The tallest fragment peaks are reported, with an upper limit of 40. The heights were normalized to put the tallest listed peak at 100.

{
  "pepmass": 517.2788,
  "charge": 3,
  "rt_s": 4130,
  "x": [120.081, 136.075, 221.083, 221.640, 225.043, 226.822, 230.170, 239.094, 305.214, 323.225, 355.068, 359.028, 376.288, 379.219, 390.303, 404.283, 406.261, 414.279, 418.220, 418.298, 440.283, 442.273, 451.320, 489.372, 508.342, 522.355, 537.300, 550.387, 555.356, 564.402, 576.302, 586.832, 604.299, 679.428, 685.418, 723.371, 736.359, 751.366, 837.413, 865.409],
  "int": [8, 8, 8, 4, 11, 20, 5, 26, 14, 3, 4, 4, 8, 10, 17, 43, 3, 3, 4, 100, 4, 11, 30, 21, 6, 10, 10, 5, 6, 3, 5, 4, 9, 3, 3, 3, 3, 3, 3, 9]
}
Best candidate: RFNWFNYAK[+304.2071]
Probability: 99%
PTMs: a TMTpro tag on K9
Theoretical neutral mass: 1548.8162 Da
Species: Bdellovibrio bacteriovorus
Fragment ions: 120.081 imm F, 136.075 imm Y, 305.214 cleaved tag, 418.220 b3, 451.320 y1, 522.355 y2, 576.302 a4, 604.299 b4, 685.418 y3, 723.371 a5, 751.366 b5, 837.413 a6, 865.409 b6

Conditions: The peptides come from proteins digested with trypsin. Instrument used: Orbitrap Fusion Lumos.